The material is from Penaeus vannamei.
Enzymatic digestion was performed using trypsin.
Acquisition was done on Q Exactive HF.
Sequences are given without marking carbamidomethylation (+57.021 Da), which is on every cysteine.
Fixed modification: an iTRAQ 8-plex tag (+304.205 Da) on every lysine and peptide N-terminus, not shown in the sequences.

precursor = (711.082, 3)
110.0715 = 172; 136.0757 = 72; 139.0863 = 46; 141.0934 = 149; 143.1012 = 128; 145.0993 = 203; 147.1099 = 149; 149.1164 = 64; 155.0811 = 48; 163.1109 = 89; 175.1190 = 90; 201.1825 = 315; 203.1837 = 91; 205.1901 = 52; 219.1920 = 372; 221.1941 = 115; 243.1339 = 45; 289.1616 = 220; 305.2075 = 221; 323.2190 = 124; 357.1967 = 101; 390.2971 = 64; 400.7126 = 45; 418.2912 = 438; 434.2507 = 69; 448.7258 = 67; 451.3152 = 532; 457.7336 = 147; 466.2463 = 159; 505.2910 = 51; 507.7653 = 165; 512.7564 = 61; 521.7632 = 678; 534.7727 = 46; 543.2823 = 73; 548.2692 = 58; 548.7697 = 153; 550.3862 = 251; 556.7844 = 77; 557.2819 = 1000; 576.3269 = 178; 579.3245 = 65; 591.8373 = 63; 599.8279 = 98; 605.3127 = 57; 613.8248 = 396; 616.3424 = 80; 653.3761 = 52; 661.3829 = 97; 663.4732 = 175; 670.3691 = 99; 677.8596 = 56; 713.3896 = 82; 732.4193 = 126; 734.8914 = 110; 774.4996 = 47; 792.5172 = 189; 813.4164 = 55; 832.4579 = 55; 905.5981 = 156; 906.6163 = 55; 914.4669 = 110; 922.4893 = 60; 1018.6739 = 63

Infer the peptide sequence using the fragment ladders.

The precursor ion (m/z 711.082, charge 3+) has a neutral mass of 2130.224 Da.

In the y series, reading runs from the C-terminus and begins at water plus a proton (19.018):
y1 451.3152: +432.2974 = K(+304.21)
y2 550.3862: +99.0710 = V
y3 663.4732: +113.0870 = L/I
y4 792.5172: +129.0440 = E
y5 905.5981: +113.0809 = L/I
y6 1018.6739: +113.0758 = L/I
Beyond the last y ion, up to the whole peptide (MH+): 1112.56 = an open gap

The b ladder begins at 1.007 (a proton) and is read from the N-terminus:
b1 434.2507: +433.2434 = E with the terminal +304.21
b2 505.2910: +71.0403 = A
b3 576.3269: +71.0359 = A
b4 713.3896: +137.0627 = H
b6 914.4669: +201.0773 = perhaps N + S (order unknown)

From b 914.4669, y 1018.6739 and the neutral mass: 199.10 = perhaps A + Q (order unknown)

That gives EAAH<201.0773><199.10>LLELVK; these steps do not settle the rest. Leu and Ile weigh the same, so both are written L.

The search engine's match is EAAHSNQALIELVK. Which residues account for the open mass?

201.0773: SN, 201.075 by calculation
199.10: QA, 199.096 by calculation
The peptide's calculated mass is 2130.226 Da.

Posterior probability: 99%
Assignments:
110.0715  imm. H
243.1339  internal IE
357.1967  b4++
400.7126  b5++
434.2507  b1
448.7258  b6-H2O++
451.3152  y1
457.7336  b6++
505.2910  b2
512.7564  b7-H2O++
521.7632  b7++
548.2692  b8-H2O++
548.7697  b8-NH3++
550.3862  y2
557.2819  b8++
576.3269  b3
605.3127  b9-NH3++
613.8248  b9++
663.4732  y3
670.3691  b10++
713.3896  b4
734.8914  b11++
774.4996  y4-H2O
792.5172  y4
832.4579  b13-NH3++
905.5981  y5
914.4669  b6
1018.6739  y6